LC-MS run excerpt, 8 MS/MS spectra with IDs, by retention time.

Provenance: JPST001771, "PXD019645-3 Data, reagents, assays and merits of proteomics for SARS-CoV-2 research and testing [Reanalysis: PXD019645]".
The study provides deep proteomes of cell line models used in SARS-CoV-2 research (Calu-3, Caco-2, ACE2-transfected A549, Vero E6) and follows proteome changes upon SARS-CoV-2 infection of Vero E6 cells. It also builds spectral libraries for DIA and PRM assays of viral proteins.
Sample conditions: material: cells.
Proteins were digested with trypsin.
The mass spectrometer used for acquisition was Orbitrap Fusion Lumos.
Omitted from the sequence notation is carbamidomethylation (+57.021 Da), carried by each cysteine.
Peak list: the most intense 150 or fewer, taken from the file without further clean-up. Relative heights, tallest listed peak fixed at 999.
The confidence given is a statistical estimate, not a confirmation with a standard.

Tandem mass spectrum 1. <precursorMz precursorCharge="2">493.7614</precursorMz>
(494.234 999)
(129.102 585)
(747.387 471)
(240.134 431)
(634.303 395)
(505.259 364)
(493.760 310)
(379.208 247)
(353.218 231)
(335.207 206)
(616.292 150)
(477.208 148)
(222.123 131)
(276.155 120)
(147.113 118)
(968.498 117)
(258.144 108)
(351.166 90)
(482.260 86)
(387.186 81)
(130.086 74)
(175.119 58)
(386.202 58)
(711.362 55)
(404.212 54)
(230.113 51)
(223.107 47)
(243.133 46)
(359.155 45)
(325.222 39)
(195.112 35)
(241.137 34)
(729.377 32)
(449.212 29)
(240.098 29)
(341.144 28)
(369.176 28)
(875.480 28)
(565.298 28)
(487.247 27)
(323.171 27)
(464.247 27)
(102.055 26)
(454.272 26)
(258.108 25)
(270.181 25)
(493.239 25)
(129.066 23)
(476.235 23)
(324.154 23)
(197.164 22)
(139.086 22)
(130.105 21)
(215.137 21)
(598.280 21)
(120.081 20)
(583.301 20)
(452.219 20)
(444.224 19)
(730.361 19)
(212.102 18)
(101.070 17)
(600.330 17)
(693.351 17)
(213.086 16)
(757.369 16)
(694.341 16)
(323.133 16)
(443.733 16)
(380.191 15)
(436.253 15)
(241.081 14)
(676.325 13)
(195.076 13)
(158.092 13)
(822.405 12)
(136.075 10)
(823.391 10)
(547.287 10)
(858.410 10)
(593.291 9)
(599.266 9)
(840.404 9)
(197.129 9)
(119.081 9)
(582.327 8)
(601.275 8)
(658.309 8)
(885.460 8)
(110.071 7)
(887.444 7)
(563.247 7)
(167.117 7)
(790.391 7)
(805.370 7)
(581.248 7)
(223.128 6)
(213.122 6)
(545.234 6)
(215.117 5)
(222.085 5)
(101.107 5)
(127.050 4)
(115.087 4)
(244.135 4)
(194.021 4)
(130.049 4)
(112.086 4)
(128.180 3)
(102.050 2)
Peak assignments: 147.113 -> y1, 276.155 -> y2, 404.212 -> y3, 505.259 -> y4, 634.303 -> y5, 747.387 -> y6, 875.480 -> y7, 240.134 -> b2, 353.218 -> b3, 482.260 -> b4, 583.301 -> b5, 711.362 -> b6, 840.404 -> b7, 129.102 -> y1-H2O, 130.086 -> y1-NH3, 258.144 -> y2-H2O, 386.202 -> y3-H2O, 387.186 -> y3-NH3, 487.247 -> y4-H2O, 616.292 -> y5-H2O, 729.377 -> y6-H2O, 730.361 -> y6-NH3, 222.123 -> b2-H2O, 223.107 -> b2-NH3, 335.207 -> b3-H2O, 464.247 -> b4-H2O, 565.298 -> b5-H2O, 693.351 -> b6-H2O, 694.341 -> b6-NH3, 822.405 -> b7-H2O, 325.222 -> a3, 493.760 -> prec++, 212.102 -> int TQ-H2O, 215.137 -> int LE-CO, 230.113 -> int TQ, 240.098 -> int QE-H2O, 243.133 -> int LE, 258.108 -> int QE, 341.144 -> int ETQ-H2O, 359.155 -> int ETQ, 101.070 -> Imm-Q, 101.107 -> Imm-K, 102.055 -> Imm-E, 130.105 -> y1-H2O isotope, 223.128 -> b2-H2O isotope, 241.137 -> b2 isotope, 244.135 -> int LE isotope
Top candidate: (pyro)-QKLETQEK, probability 99%
Formula: C42H71N11O16
Theoretical neutral mass: 985.5080 Da
Bond coverage: 7 of 7
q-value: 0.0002

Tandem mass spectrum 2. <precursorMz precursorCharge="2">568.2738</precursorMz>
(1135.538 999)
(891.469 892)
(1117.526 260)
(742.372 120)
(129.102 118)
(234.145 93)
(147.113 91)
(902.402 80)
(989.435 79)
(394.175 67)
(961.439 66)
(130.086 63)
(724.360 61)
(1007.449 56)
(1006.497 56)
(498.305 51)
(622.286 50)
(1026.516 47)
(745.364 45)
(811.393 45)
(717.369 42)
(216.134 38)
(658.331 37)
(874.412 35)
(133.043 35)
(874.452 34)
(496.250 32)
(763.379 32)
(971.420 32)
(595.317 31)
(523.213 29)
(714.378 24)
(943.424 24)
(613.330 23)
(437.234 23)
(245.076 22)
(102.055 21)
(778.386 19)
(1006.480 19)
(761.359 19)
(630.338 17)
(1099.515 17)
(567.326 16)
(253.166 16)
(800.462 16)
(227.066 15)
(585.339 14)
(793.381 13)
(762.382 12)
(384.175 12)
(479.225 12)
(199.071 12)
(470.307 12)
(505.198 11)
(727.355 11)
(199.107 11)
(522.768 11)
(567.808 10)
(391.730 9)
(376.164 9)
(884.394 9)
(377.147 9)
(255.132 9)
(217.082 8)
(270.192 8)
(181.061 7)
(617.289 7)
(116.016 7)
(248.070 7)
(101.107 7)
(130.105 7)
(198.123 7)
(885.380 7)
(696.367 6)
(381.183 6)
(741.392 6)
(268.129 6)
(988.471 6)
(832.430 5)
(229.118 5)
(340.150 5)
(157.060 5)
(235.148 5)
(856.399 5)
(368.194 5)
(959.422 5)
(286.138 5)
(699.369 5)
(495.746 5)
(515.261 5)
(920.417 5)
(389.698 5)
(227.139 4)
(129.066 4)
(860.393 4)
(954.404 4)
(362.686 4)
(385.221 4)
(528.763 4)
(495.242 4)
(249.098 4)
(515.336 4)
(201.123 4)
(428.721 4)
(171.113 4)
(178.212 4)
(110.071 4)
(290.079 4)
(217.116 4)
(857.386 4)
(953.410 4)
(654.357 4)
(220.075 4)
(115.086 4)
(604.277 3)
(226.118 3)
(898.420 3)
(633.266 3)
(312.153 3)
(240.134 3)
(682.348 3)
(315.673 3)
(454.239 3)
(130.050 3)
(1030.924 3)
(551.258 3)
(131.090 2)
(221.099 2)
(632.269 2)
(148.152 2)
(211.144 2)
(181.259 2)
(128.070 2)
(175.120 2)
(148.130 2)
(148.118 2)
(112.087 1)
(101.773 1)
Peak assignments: 147.113 -> y1, 234.145 -> y2, 394.175 -> y3, 523.213 -> y4, 622.286 -> y5, 778.386 -> y6, 389.698 -> y6++, 891.469 -> y7, 1006.497 -> y8, 245.076 -> b2, 613.330 -> b5, 742.372 -> b6, 902.402 -> b7, 989.435 -> b8, 129.102 -> y1-H2O, 130.086 -> y1-NH3, 216.134 -> y2-H2O, 217.116 -> y2-NH3, 376.164 -> y3-H2O, 377.147 -> y3-NH3, 604.277 -> y5-H2O, 761.359 -> y6-NH3, 381.183 -> y6-NH3++, 437.234 -> y7-H2O++, 495.242 -> y8-NH3++, 227.066 -> b2-H2O, 340.150 -> b3-H2O, 496.250 -> b4-H2O, 595.317 -> b5-H2O, 724.360 -> b6-H2O, 362.686 -> b6-H2O++, 884.394 -> b7-H2O, 885.380 -> b7-NH3, 971.420 -> b8-H2O, 102.055 -> a1, 217.082 -> a2, 585.339 -> a5, 714.378 -> a6, 874.412 -> a7, 961.439 -> a8, 1135.538 -> prec, 201.123 -> int DL-CO, 220.075 -> int CS-CO, 229.118 -> int DL, 248.070 -> int CS, 270.192 -> int LR, 290.079 -> int EC, 385.221 -> int DLR, 498.305 -> int LRVE, 101.107 -> Imm-K, 112.087 -> Imm-R-NH3, 133.043 -> Imm-C(cam), 130.105 -> y1-H2O isotope, 131.090 -> y1-NH3 isotope, 148.118 -> y1 isotope, 235.148 -> y2 isotope, 495.746 -> y8-NH3++ isotope
Top candidate: EDLRVECSK, probability 99%
Formula: C45H78N14O18S
Theoretical neutral mass: 1134.5339 Da
Bond coverage: 8 of 8
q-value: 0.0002

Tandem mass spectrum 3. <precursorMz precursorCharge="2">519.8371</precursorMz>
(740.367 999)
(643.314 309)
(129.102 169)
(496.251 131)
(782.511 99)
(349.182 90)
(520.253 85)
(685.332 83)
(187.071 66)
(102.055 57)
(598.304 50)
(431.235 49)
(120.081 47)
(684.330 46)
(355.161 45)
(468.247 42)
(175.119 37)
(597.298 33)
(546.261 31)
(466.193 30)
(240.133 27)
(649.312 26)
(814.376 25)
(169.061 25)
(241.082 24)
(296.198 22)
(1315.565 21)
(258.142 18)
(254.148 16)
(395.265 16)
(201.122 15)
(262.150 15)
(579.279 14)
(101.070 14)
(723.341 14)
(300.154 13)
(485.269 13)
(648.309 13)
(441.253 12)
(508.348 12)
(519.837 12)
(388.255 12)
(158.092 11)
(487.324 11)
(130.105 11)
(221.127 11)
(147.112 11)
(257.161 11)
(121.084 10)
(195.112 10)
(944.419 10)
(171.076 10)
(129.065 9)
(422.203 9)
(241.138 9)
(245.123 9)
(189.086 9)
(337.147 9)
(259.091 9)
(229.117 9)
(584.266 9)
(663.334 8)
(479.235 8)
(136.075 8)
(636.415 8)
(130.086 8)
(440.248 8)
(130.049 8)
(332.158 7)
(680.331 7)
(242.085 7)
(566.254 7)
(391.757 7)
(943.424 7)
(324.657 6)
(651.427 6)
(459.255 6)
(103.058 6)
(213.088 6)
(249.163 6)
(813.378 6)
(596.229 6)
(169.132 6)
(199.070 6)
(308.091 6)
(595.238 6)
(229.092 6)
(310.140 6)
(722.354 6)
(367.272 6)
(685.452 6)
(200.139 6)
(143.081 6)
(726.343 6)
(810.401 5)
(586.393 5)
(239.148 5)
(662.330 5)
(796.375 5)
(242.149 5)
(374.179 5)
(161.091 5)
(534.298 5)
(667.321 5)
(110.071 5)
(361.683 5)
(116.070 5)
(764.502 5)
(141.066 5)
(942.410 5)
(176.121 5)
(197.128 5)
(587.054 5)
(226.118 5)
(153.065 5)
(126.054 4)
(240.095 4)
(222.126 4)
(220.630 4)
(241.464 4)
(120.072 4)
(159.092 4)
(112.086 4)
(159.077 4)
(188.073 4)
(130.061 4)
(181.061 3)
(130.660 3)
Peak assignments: 147.112 -> y1, 388.255 -> y3, 487.324 -> y4, 586.393 -> y5, 782.511 -> y7, 391.757 -> y7++, 129.065 -> b2, 257.161 -> b3, 764.502 -> b8, 129.102 -> y1-H2O, 130.086 -> y1-NH3, 258.142 -> y2-NH3, 239.148 -> b3-H2O, 240.133 -> b3-NH3, 101.070 -> a2, 519.837 -> prec++, 241.138 -> b3-NH3 isotope
Top candidate: GAKPVVVLQK, probability 90%
Formula: C48H87N13O12
Theoretical neutral mass: 1037.6597 Da
Bond coverage: 7 of 9
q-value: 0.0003

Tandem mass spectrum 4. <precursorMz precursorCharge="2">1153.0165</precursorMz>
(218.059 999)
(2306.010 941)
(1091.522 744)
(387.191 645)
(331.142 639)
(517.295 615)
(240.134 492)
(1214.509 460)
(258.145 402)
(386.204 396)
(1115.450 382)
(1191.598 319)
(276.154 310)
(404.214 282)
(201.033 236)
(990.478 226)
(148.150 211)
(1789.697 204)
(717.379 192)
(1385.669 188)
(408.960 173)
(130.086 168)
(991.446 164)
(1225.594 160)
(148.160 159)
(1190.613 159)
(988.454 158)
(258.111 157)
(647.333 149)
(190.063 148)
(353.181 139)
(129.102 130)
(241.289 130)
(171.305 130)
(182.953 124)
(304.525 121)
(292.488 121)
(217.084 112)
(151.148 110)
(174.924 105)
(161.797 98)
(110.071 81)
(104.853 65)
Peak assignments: 276.154 -> y2, 404.214 -> y3, 517.295 -> y4, 717.379 -> y6, 990.478 -> y9, 1091.522 -> y10, 1190.613 -> y11, 218.059 -> b2, 331.142 -> b3, 1115.450 -> b11, 1214.509 -> b12, 129.102 -> y1-H2O, 130.086 -> y1-NH3, 258.145 -> y2-H2O, 386.204 -> y3-H2O, 387.191 -> y3-NH3, 190.063 -> a2, 217.084 -> int SE, 110.071 -> Imm-H
Top candidate: GCLASESSEGHVTGSEAELQEK, probability 90%
Formula: C92H149N27O40S
Theoretical neutral mass: 2304.0176 Da
Bond coverage: 9 of 21
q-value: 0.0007

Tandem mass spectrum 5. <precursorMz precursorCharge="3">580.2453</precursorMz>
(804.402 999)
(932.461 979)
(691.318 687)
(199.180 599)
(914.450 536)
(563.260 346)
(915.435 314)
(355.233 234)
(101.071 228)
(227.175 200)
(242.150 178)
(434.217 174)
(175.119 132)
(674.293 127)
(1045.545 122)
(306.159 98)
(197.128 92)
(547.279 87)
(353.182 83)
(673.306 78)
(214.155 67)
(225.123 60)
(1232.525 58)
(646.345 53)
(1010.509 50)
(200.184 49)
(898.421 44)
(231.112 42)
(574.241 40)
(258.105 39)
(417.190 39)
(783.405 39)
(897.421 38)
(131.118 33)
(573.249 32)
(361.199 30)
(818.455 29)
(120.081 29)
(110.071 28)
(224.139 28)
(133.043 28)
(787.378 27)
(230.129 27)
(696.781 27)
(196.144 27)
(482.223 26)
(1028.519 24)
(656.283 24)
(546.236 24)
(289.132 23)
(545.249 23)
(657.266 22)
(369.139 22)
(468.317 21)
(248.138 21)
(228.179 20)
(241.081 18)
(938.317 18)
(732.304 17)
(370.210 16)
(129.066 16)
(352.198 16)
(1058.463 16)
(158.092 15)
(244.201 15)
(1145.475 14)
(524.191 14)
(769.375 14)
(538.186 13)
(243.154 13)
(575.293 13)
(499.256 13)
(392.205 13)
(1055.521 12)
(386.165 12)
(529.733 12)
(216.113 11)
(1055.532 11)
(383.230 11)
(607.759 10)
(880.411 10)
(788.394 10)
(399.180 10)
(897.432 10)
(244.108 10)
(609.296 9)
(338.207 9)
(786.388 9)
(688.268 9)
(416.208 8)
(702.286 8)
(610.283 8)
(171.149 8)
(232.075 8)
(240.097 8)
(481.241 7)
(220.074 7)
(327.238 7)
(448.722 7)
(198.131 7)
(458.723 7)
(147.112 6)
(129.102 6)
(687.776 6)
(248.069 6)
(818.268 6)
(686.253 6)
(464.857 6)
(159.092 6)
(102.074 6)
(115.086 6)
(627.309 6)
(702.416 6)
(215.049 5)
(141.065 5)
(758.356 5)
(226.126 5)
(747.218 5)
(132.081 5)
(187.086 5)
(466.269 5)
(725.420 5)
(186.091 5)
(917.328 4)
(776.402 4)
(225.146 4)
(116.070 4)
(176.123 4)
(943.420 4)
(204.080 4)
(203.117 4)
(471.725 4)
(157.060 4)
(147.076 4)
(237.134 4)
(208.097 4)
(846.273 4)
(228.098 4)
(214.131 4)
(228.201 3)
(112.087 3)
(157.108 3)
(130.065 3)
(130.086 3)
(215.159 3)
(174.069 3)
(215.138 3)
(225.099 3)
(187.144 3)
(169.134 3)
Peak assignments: 175.119 -> y1, 361.199 -> y2, 547.279 -> y3, 646.345 -> y4, 783.405 -> y5, 392.205 -> y5++, 898.421 -> y6, 1058.463 -> y7, 529.733 -> y7++, 573.249 -> y8++, 1232.525 -> y9, 696.781 -> y10++, 464.857 -> y10+++, 732.304 -> y11++, 157.108 -> y1-H2O, 158.092 -> y1-NH3, 880.411 -> y6-H2O, 607.759 -> y9-H2O++, 687.776 -> y10-H2O++, 688.268 -> y10-NH3++, 938.317 -> b8-H2O, 538.186 -> b9-H2O++, 101.071 -> a1, 248.138 -> a2, 574.241 -> prec-H2O+++, 110.071 -> Imm-H, 112.087 -> Imm-R-NH3, 120.081 -> Imm-F, 133.043 -> Imm-C(cam), 159.092 -> Imm-W, 102.074 -> a1 isotope, 176.123 -> y1 isotope
Top candidate: QFACSSCDHVWWR, probability 90%
Formula: C76H103N23O21S2
Theoretical neutral mass: 1737.7140 Da
Bond coverage: 11 of 12
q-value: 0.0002

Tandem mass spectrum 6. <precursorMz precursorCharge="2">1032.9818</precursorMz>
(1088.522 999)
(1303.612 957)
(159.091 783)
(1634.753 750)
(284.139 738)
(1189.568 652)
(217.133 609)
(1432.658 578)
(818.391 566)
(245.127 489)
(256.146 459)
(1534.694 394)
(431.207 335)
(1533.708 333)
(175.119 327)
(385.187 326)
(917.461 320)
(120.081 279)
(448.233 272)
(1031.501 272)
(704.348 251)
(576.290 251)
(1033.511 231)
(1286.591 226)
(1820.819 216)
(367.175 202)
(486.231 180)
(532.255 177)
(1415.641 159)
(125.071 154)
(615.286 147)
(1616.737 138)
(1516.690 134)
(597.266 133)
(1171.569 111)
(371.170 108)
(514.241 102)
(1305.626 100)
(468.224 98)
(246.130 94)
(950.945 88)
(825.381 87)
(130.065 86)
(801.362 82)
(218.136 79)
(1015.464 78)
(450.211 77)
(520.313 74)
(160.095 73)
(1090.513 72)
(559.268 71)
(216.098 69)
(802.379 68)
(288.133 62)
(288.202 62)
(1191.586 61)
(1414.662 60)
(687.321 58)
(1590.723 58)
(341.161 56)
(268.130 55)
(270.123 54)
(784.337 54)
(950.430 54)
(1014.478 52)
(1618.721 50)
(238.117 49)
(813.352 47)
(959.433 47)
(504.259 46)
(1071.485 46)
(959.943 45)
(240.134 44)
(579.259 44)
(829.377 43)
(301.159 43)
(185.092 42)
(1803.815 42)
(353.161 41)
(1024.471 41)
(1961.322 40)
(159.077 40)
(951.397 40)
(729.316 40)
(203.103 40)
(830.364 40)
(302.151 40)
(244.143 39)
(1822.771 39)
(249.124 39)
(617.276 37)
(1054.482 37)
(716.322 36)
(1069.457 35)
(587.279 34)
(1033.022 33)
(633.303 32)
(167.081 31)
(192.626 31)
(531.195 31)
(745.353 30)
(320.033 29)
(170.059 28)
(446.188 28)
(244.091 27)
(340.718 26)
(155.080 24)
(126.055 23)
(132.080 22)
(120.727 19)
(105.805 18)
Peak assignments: 175.119 -> y1, 288.202 -> y2, 448.233 -> y3, 576.290 -> y4, 704.348 -> y5, 818.391 -> y6, 917.461 -> y7, 1088.522 -> y9, 1189.568 -> y10, 1303.612 -> y11, 1432.658 -> y12, 1533.708 -> y13, 1634.753 -> y14, 1820.819 -> y15, 959.433 -> y16++, 245.127 -> b2, 431.207 -> b3, 532.255 -> b4, 633.303 -> b5, 559.268 -> y4-NH3, 687.321 -> y5-NH3, 801.362 -> y6-NH3, 1014.478 -> y8-NH3, 1071.485 -> y9-NH3, 1171.569 -> y10-H2O, 1286.591 -> y11-NH3, 1414.662 -> y12-H2O, 1415.641 -> y12-NH3, 1516.690 -> y13-NH3, 1616.737 -> y14-H2O, 1803.815 -> y15-NH3, 950.430 -> y16-H2O++, 514.241 -> b4-H2O, 615.286 -> b5-H2O, 217.133 -> a2, 504.259 -> a4, 1024.471 -> prec-NH3++, 159.077 -> int TG, 185.092 -> int TT-H2O, 203.103 -> int TT, 216.098 -> int NT, 244.091 -> int EN, 256.146 -> int PW-CO, 270.123 -> int WT-H2O, 284.139 -> int PW, 288.133 -> int WT, 367.175 -> int PWT-H2O, 385.187 -> int PWT, 446.188 -> int TTEN, 486.231 -> int PWTT, 531.195 -> int NQQC, 729.316 -> int PWTTEN, 120.081 -> Imm-F, 159.091 -> Imm-W, 160.095 -> Imm-W isotope, 218.136 -> a2 isotope, 246.130 -> b2 isotope, 959.943 -> y16++ isotope
Top candidate: FPWTTENTGNVNQQCIR, probability 99%
Formula: C88H133N27O29S
Theoretical neutral mass: 2063.9483 Da
Bond coverage: 15 of 16
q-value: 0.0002

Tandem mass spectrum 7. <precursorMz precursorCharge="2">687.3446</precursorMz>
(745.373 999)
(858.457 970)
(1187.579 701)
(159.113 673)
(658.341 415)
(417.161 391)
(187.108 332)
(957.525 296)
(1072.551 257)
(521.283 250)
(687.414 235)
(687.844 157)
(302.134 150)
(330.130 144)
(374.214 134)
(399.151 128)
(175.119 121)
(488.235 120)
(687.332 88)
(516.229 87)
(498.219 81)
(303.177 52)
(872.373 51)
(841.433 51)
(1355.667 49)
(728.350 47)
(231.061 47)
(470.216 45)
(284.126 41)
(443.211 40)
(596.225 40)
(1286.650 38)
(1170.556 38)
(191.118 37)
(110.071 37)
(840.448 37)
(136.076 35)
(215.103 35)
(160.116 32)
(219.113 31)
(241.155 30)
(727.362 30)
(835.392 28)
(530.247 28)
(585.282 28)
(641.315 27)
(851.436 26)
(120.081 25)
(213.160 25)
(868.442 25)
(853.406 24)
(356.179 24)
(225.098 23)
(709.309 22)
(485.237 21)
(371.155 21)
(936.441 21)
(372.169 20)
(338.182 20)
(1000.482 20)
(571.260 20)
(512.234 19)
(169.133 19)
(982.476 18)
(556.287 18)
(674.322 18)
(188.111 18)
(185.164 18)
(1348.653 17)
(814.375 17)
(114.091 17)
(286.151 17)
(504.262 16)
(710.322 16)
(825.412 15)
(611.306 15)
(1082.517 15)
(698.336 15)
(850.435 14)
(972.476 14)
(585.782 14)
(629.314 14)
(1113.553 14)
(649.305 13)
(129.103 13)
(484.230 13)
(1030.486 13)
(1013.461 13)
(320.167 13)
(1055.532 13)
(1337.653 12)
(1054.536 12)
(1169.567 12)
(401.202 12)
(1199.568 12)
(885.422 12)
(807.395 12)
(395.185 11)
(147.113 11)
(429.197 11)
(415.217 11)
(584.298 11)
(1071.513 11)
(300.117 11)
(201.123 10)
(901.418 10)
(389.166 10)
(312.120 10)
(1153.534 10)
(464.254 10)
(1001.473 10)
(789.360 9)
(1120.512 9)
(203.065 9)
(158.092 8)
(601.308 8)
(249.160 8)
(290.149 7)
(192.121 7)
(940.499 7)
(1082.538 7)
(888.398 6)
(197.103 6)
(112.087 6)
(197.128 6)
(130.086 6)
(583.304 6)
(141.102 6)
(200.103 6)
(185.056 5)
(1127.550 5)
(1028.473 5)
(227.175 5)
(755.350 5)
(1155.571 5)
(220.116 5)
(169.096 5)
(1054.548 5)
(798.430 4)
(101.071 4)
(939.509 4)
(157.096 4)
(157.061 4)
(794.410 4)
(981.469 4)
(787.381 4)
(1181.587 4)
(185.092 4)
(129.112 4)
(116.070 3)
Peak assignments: 175.119 -> y1, 303.177 -> y2, 374.214 -> y3, 521.283 -> y4, 658.341 -> y5, 745.373 -> y6, 858.457 -> y7, 957.525 -> y8, 1072.551 -> y9, 1187.579 -> y10, 1286.650 -> y11, 187.108 -> b2, 302.134 -> b3, 417.161 -> b4, 516.229 -> b5, 629.314 -> b6, 853.406 -> b8, 1000.482 -> b9, 1071.513 -> b10, 1199.568 -> b11, 158.092 -> y1-NH3, 286.151 -> y2-NH3, 641.315 -> y5-NH3, 727.362 -> y6-H2O, 728.350 -> y6-NH3, 840.448 -> y7-H2O, 841.433 -> y7-NH3, 939.509 -> y8-H2O, 940.499 -> y8-NH3, 1054.536 -> y9-H2O, 1055.532 -> y9-NH3, 1169.567 -> y10-H2O, 1170.556 -> y10-NH3, 585.282 -> y10-H2O++, 169.096 -> b2-H2O, 284.126 -> b3-H2O, 399.151 -> b4-H2O, 498.219 -> b5-H2O, 611.306 -> b6-H2O, 698.336 -> b7-H2O, 835.392 -> b8-H2O, 159.113 -> a2, 389.166 -> a4, 488.235 -> a5, 825.412 -> a8, 972.476 -> a9, 185.164 -> int VL-CO, 191.118 -> int FA-CO, 197.103 -> int SH-CO, 200.103 -> int AQ, 201.123 -> int LS, 203.065 -> int DD-CO, 213.160 -> int VL, 215.103 -> int VD, 219.113 -> int FA, 225.098 -> int SH, 231.061 -> int DD, 330.130 -> int VDD, 338.182 -> int LSH, 372.169 -> int SHF, 415.217 -> int DVLS, 429.197 -> int VDDV, 443.211 -> int DDVL, 484.230 -> int HFAQ, 101.071 -> Imm-Q, 110.071 -> Imm-H, 112.087 -> Imm-R-NH3, 120.081 -> Imm-F, 129.112 -> Imm-R, 160.116 -> a2 isotope, 188.111 -> b2 isotope, 192.121 -> int FA-CO isotope, 220.116 -> int FA isotope, 585.782 -> y10-H2O++ isotope
Top candidate: SVDDVLSHFAQR, probability 99%
Formula: C59H92N18O20
Theoretical neutral mass: 1372.6735 Da
Bond coverage: 11 of 11
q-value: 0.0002

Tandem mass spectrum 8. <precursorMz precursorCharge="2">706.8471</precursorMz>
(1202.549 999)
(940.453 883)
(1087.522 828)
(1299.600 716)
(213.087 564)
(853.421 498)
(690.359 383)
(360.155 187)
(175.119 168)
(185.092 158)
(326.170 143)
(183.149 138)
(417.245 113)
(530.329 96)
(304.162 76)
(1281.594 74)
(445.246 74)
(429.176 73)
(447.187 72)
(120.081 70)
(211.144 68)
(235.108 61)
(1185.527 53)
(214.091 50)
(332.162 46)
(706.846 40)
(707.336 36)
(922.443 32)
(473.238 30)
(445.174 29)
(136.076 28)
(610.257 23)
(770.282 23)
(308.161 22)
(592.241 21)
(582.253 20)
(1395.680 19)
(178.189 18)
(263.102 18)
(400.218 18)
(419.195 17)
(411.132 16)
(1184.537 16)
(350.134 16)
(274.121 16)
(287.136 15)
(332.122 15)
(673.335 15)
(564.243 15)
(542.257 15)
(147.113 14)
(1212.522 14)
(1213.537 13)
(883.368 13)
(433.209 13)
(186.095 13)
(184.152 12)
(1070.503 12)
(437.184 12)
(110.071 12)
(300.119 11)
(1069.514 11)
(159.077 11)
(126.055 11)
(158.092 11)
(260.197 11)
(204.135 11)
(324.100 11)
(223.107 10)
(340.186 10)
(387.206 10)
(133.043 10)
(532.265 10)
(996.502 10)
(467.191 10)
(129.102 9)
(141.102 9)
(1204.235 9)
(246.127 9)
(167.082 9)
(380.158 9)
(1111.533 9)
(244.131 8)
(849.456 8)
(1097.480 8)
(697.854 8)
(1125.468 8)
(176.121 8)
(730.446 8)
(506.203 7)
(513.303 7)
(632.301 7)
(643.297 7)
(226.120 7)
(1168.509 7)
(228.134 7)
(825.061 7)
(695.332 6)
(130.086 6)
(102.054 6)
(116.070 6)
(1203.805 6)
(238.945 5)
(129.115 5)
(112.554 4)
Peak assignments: 175.119 -> y1, 304.162 -> y2, 417.245 -> y3, 530.329 -> y4, 690.359 -> y5, 853.421 -> y6, 940.453 -> y7, 1087.522 -> y8, 1202.549 -> y9, 1299.600 -> y10, 211.144 -> b2, 326.170 -> b3, 473.238 -> b4, 883.368 -> b7, 158.092 -> y1-NH3, 287.136 -> y2-NH3, 400.218 -> y3-NH3, 513.303 -> y4-NH3, 673.335 -> y5-NH3, 922.443 -> y7-H2O, 1069.514 -> y8-H2O, 1070.503 -> y8-NH3, 1184.537 -> y9-H2O, 1185.527 -> y9-NH3, 1281.594 -> y10-H2O, 308.161 -> b3-H2O, 542.257 -> b5-H2O, 183.149 -> a2, 445.246 -> a4, 706.846 -> prec++, 185.092 -> int PD-CO, 213.087 -> int PD, 235.108 -> int FS, 246.127 -> int CI-CO, 263.102 -> int DF, 274.121 -> int CI, 324.100 -> int YC, 332.122 -> int DFS-H2O, 350.134 -> int DFS, 360.155 -> int PDF, 387.206 -> int CIL, 411.132 -> int SYC, 437.184 -> int YCI, 447.187 -> int PDFS, 770.282 -> int PDFSYC, 102.054 -> Imm-E, 120.081 -> Imm-F, 133.043 -> Imm-C(cam), 136.076 -> Imm-Y, 176.121 -> y1 isotope, 184.152 -> a2 isotope, 186.095 -> int PD-CO isotope, 214.091 -> int PD isotope
Top candidate: LPDFSYCILER, probability 99%
Formula: C64H97N15O19S
Theoretical neutral mass: 1411.6806 Da
Bond coverage: 10 of 10
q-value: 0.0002